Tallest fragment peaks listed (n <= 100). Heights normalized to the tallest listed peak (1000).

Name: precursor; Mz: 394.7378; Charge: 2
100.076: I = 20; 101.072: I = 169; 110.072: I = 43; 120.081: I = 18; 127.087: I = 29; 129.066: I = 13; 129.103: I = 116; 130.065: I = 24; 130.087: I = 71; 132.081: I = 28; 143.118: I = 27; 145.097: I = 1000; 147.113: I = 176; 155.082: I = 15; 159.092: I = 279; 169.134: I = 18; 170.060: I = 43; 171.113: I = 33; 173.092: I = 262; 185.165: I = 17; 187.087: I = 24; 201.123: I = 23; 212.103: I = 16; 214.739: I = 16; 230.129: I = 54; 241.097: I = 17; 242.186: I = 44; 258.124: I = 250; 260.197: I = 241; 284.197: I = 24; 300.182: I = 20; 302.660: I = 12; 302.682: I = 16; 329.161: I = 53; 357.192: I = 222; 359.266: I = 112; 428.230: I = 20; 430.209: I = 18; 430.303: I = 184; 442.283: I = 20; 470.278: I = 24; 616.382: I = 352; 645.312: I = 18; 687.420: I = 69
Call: TAWAVLK
Certainty: 0.99
Chemical formula: C38H61N9O9
Calculated mass: 787.4592 Da
Precursor mass error: +2.3 ppm
Explained intensity: 86%
Cleavages seen: 6 of 6
Ions assigned: 147.113 [y1]; 260.197 [y2]; 359.266 [y3]; 430.303 [y4]; 616.382 [y5]; 687.420 [y6]; 173.092 [b2]; 430.209 [b4]; 129.103 [y1-H2O]; 130.087 [y1-NH3]; 242.186 [y2-H2O]; 300.182 [y5-NH3^2]; 155.082 [b2-H2O]; 145.097 [a2]; 143.118 [int. AV-CO]; 171.113 [int. AV]; 230.129 [int. AW-CO]; 258.124 [int. AW]; 284.197 [int. AVL]; 329.161 [int. AWA]; 357.192 [int. WAV]; 428.230 [int. AWAV]; 470.278 [int. WAVL]; 159.092 [W immonium]

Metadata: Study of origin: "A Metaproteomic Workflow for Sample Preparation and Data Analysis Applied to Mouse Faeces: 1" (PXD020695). Experimental condition: organism: mouse gut metagenome; material: faeces. Cleaved with trypsin. Data were collected with HCD fragmentation on Q Exactive HF.